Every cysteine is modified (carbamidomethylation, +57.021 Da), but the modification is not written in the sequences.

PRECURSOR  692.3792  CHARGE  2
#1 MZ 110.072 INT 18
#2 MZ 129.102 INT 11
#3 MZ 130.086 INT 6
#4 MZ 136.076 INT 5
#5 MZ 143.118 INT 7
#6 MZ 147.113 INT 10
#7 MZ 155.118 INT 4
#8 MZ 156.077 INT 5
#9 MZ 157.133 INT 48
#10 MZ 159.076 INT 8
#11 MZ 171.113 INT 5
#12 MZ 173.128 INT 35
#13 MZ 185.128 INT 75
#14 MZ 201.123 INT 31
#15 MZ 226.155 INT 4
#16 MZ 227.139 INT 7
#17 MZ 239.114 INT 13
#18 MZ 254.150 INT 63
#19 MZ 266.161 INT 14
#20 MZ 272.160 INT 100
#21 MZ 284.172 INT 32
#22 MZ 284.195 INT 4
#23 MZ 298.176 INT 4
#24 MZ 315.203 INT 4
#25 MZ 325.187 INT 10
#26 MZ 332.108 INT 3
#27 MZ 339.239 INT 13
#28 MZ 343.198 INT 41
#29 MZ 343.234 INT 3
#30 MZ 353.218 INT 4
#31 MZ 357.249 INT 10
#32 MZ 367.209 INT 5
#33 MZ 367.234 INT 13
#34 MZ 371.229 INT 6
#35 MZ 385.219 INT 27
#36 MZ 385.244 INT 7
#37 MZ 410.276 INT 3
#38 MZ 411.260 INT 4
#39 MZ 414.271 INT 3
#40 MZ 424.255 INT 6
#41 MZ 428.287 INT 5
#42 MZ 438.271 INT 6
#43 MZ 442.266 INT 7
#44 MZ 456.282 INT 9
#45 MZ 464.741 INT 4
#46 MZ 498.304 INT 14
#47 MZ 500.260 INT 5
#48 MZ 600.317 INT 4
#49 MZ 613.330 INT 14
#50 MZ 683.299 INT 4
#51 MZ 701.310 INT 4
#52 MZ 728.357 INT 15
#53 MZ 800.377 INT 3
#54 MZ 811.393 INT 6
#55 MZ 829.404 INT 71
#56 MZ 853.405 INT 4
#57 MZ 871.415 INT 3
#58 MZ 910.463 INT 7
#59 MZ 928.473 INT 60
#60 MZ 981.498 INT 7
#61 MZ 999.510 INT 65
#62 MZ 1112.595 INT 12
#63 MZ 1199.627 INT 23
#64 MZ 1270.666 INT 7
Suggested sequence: IASLAVTDDITHK
Conf.: 99%
Formula: C60H102N16O21 | Matched intensity: 90% | Backbone bonds with an ion: 12 of 12 | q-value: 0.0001
Marked peaks: 110.072 imm. H | 129.102 y1-H2O | 130.086 y1-NH3 | 143.118 int AV-CO | 147.113 y1 | 157.133 a2 | 159.076 int AS | 171.113 int AV | 173.128 int SL-CO | 185.128 b2 | 201.123 int SL | 239.114 int TH | 254.150 b3-H2O | 266.161 y2-H2O | 272.160 b3 | 284.172 y2 | 284.195 int LAV | 332.108 int TDD | 343.198 int ASLA | 357.249 a4 | 367.209 y3-H2O | 367.234 b4-H2O | 371.229 int SLAV | 385.219 y3 | 385.244 b4 | 428.287 a5 | 438.271 b5-H2O | 456.282 b5 | 464.741 y8++ | 498.304 y4 | 500.260 y9++ | 600.317 y11++ | 613.330 y5 | 728.357 y6 | 811.393 y7-H2O | 829.404 y7 | 910.463 y8-H2O | 928.473 y8 | 981.498 y9-H2O | 999.510 y9 | 1112.595 y10 | 1199.627 y11 | 1270.666 y12

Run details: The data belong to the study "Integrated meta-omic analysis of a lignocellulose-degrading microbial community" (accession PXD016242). Recorded for this sample: organism: SEM1b microbial consortium (Ruminiclostridium thermocellum, Coprothermobacter proteolyticus, Methanothermobacter thermautotrophicus and others); material: cells from culture; medium: spruce cellulose medium; time: 23 h. Protease: trypsin. Measured on Q Exactive (HCD).